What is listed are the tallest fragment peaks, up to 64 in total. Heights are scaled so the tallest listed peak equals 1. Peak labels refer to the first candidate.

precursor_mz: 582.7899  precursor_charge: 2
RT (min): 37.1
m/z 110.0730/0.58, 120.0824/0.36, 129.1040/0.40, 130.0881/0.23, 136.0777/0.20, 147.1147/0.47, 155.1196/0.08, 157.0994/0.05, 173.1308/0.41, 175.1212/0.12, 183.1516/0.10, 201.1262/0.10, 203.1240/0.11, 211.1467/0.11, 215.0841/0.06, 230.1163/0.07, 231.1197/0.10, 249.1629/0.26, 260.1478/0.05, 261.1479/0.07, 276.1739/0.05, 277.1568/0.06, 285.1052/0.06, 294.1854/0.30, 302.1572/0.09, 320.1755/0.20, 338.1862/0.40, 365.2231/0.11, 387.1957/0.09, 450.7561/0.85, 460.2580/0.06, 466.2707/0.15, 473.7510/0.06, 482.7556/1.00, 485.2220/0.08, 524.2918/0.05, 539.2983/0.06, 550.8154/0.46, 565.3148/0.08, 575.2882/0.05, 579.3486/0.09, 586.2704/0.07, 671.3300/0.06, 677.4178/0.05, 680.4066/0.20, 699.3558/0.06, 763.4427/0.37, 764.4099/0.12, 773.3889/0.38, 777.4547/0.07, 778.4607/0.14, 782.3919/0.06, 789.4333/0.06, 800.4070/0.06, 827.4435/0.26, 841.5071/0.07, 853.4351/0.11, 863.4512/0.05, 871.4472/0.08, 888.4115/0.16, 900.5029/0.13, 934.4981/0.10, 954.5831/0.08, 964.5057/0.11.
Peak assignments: 773.3889 y7, 249.1629 a2, 136.0777 imm(Y), 888.4115 y8, 175.1212 y1, 387.1957 y7^2, 277.1568 b2, 460.2580 y4, 575.2882 y5
Possible sequences: {"LYDPTDGEVR": 0.90}
Modified residues: none
Molecular formula: C50H77N13O19
Error: +16.6 ppm
Matched intensity: 12%
Bonds covered: 5 of 9
Likely co-fragmented peptide: SLHM(ox)TITAFK [z=2] - 147.1147 y1, 201.1262 b2, 294.1854 y2, 338.1862 b3, 365.2231 y3, 466.2707 y4, 485.2220 b4, 586.2704 b5, 680.4066 y6, 699.3558 b6, 800.4070 b7, 827.4435 y7, 871.4472 b8, 964.5057 y8

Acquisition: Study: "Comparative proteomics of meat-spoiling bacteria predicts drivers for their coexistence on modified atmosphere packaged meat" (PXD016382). The sample: material: bacterial cells; medium: meat simulation medium; time: exponential growth phase. The proteins underwent trypsin digestion. Mass spectrometer: Q Exactive HF-X. Fragmentation method: HCD.